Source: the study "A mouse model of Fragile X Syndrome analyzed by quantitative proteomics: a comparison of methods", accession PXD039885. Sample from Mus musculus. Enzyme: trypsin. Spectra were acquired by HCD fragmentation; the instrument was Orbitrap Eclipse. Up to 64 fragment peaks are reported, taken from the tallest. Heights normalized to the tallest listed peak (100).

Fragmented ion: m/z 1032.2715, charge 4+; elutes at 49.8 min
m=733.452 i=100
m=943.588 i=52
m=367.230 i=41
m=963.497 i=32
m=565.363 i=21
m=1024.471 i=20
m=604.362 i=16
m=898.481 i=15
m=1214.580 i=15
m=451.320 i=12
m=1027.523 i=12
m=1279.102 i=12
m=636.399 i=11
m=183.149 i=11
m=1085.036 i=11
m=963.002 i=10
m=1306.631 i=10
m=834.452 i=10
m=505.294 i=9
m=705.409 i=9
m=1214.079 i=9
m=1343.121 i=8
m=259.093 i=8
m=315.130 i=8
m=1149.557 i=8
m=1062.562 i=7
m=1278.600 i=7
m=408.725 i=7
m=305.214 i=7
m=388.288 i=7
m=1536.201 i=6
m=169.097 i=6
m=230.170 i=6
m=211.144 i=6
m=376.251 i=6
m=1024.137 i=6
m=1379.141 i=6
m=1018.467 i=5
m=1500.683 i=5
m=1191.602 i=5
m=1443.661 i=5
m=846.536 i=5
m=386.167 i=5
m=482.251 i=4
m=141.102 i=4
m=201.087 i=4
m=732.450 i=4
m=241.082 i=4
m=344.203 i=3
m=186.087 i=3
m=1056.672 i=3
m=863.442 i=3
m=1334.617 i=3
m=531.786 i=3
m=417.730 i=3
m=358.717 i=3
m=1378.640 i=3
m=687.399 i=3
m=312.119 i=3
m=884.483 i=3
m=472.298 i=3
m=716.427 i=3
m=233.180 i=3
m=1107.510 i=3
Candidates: {"(tmtpro)-AEVTEEVEDGK(tmtpro)EEDEEEEAENALPIPANK(tmtpro)": "99%"}
Theoretical neutral mass: 4125.0583 Da
Precursor mass error: -0.3 ppm
Cleavages seen: 25 of 28
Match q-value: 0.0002
Protein: STE20-like serine/threonine-protein kinase (Slk, O54988)
Location: 309-337
Species: Mus musculus
Neutral mass: 4125.057 Da
Residues the ladder does not order: G10-K11, E20-A22
Peak annotations:
* 451.320 = y1
* 565.363 = y2
* 636.399 = y3
* 733.452 = y4
* 367.230 = y4++
* 846.536 = y5
* 943.588 = y6
* 472.298 = y6++
* 1056.672 = y7
* 376.251 = b1
* 505.294 = b2
* 604.362 = b3
* 705.409 = b4
* 834.452 = b5
* 963.497 = b6
* 1062.562 = b7
* 1191.602 = b8
* 1306.631 = b9
* 898.481 = b11++
* 963.002 = b12++
* 1027.523 = b13++
* 1085.036 = b14++
* 1149.557 = b15++
* 1214.079 = b16++
* 1278.600 = b17++
* 1343.121 = b18++
* 1378.640 = b19++
* 716.427 = y4-NH3
* 358.717 = y4-NH3++
* 687.399 = b4-H2O
* 1334.617 = b18-NH3++
* 141.102 = int PA-CO
* 169.097 = int PA
* 183.149 = int LP-CO
* 186.087 = int NA
* 201.087 = int EA
* 211.144 = int LP
* 241.082 = int EE-H2O
* 259.093 = int EE
* 315.130 = int AEN
* 386.167 = int AENA
* 305.214 = cleaved tag
* 1214.580 = b16++ M+1
* 1279.102 = b17++ M+1
* 1379.141 = b19++ M+1